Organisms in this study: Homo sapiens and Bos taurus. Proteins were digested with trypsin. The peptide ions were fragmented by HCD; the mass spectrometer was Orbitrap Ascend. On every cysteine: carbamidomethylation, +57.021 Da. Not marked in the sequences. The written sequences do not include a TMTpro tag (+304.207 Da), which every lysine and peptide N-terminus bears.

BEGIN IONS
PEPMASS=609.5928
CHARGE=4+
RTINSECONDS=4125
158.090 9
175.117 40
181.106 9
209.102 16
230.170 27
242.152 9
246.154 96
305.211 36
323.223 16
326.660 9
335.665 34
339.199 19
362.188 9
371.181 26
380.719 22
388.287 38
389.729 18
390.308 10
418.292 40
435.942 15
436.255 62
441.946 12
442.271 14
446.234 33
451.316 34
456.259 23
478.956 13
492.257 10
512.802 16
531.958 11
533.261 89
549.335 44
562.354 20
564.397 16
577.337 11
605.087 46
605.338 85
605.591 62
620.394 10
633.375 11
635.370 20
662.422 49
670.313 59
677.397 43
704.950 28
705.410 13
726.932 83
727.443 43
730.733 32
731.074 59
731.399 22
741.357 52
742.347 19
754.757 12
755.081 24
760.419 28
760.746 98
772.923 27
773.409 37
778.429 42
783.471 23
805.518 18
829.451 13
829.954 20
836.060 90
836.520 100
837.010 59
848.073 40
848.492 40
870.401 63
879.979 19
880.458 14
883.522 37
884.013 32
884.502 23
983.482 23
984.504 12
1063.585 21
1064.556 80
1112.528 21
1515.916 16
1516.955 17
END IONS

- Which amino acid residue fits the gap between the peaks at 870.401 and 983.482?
  Here the gap is 113.081, a match for leucine or isoleucine (L/I) with its residue mass of 113.084.

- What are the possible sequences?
  MLQTLKELEAHSAEAR
Posterior probability: 99%
Other contenders: -

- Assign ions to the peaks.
  158.09 is y1-NH3+ | 175.12 is y1+ | 181.11 is internal-AH-CO | 209.10 is internal-AH | 246.15 is y2+ | 305.21 is cleaved tag | 326.66 is y6-H2O++ | 335.67 is y6++ | 371.18 is y7++ | 436.26 is b1+ | 446.23 is y4+ | 492.26 is y9++ | 533.26 is y5+ | 549.34 is b2+ | 605.09 is p-H2O++++ | 605.34 is p-NH3++++ | 605.59 is p-NH3++++ 13C | 662.42 is b6++ | 670.31 is y6+ | 677.40 is b3+ | 726.93 is b7++ | 730.73 is b14+++ | 731.07 is b14+++ 13C | 741.36 is y7+ | 760.42 is b4-H2O+ | 772.92 is y11++ | 778.43 is b4+ | 783.47 is b8++ | 829.45 is y12++ | 829.95 is y12++ 13C | 870.40 is y8+ | 879.98 is y13++ | 883.52 is b10++ | 983.48 is y9+ | 1112.53 is y10+

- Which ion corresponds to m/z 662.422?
  Ion b6++ is the peak at m/z 662.422: the first 6 residues (MLQTLK), charge 2+.

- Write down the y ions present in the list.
  y1, y2, y4, y5, y6, y7, y8, y9, y10, y11, y12 and y13.

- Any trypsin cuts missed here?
  missed=1; after K6.

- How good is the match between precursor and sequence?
  The m/z calculates to 609.5948, so the error is -3.2 ppm.